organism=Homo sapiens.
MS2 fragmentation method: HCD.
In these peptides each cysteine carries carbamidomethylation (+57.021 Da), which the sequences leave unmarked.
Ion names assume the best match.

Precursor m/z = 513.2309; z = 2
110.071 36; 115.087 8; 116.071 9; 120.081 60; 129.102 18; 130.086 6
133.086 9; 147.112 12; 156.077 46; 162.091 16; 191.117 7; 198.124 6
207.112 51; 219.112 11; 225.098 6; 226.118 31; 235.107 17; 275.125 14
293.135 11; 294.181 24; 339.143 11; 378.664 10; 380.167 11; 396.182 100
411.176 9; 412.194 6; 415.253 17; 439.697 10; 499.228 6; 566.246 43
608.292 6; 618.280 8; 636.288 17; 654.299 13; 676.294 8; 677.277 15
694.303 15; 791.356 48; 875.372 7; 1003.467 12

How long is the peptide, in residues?
8 amino acid residues.

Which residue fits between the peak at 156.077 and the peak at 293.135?
They sit 137.058 apart, and that matches histidine (H) (residue mass 137.059).

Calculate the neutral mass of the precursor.
Taking the proton mass 1.00728 off the m/z and then multiplying by 2 gives 1024.447 Da.

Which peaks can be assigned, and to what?
y1 156.077, y2 293.135, y3 380.167, y4 566.246, y5 694.303, y6 791.356, y6(2+) 396.182, y7(2+) 439.697, b2 235.107, y2-H2O 275.125, y5-H2O 676.294, y5-NH3 677.277, y5-NH3(2+) 339.143, a2 207.112, int PQ-CO 198.124, int SH 225.098, int PQ 226.118, int WSH 411.176, int PQW 412.194, int SPQW 499.228, int PQWSH 636.288, immonium H 110.071, immonium F 120.081

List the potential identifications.
FSPQWSHH - confident

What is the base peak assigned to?
m/z 396.182 = y6(2+); the last 6 residues (PQWSHH), charge 2+.

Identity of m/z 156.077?
At m/z 156.077 the ion is y1, which denotes the last residue (H), charge 1+.

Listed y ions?
y1, y2, y3, y4, y5, y6 and y7.

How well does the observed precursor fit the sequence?
Calc. m/z 513.2330, error -4.2 ppm.